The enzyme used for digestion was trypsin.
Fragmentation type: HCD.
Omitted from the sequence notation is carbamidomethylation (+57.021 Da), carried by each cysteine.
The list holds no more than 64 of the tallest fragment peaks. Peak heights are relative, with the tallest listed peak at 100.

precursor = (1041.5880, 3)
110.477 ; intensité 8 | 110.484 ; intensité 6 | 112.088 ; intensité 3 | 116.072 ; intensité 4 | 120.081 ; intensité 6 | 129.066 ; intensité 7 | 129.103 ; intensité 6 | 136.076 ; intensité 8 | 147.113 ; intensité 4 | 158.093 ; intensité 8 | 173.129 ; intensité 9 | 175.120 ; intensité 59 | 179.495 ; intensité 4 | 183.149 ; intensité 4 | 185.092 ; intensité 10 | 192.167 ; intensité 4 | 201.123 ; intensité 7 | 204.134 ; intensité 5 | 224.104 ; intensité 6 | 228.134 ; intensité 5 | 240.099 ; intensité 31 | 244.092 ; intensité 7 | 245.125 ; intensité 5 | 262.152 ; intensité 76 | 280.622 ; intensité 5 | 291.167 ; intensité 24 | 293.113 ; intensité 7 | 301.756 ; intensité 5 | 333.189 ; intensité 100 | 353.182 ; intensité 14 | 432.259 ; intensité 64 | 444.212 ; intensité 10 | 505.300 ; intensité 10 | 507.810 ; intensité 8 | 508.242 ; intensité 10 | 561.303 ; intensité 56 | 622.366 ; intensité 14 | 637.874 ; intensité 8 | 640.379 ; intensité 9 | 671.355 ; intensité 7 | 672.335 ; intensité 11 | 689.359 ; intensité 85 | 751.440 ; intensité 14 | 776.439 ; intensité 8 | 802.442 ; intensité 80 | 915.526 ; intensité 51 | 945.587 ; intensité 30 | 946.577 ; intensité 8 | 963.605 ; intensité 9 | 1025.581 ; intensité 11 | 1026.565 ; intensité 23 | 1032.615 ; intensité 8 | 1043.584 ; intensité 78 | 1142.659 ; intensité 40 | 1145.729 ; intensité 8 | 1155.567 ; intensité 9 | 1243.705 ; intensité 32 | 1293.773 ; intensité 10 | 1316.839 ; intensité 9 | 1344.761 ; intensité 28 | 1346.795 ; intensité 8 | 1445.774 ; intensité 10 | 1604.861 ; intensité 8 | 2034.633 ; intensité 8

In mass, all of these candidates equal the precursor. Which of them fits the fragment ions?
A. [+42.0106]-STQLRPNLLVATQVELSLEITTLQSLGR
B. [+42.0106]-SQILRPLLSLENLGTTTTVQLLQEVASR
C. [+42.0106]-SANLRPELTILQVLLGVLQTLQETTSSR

Option B, [+42.0106]-SQILRPLLSLENLGTTTTVQLLQEVASR. Per candidate, the matched b and y ions number 3 for A, 15 for B and 2 for C.

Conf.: very strong
Fragment assignments: [(112.088, "imm. R-NH3"), (158.093, "y(1)-NH3+"), (173.129, "int(LS-CO)"), (175.120, "y(1)+"), (201.123, "int(LS)"), (228.134, "int(NL)"), (240.099, "b(2)-H2O+"), (244.092, "int(EN)"), (245.125, "y(2)-NH3+"), (262.152, "y(2)+"), (333.189, "y(3)+"), (353.182, "b(3)-H2O+"), (432.259, "y(4)+"), (444.212, "int(SLEN)"), (561.303, "y(5)+"), (622.366, "y(11)++"), (637.874, "b(11)-H2O++"), (640.379, "b(5)+"), (671.355, "y(6)-H2O+"), (672.335, "y(6)-NH3+"), (689.359, "y(6)+"), (751.440, "b(13)-H2O++"), (802.442, "y(7)+"), (915.526, "y(8)+"), (945.587, "b(8)-H2O+"), (946.577, "b(8)-NH3+"), (963.605, "b(8)+"), (1025.581, "y(9)-H2O+"), (1026.565, "y(9)-NH3+"), (1032.615, "b(9)-H2O+"), (1043.584, "y(9)+"), (1142.659, "y(10)+"), (1243.705, "y(11)+"), (1344.761, "y(12)+")]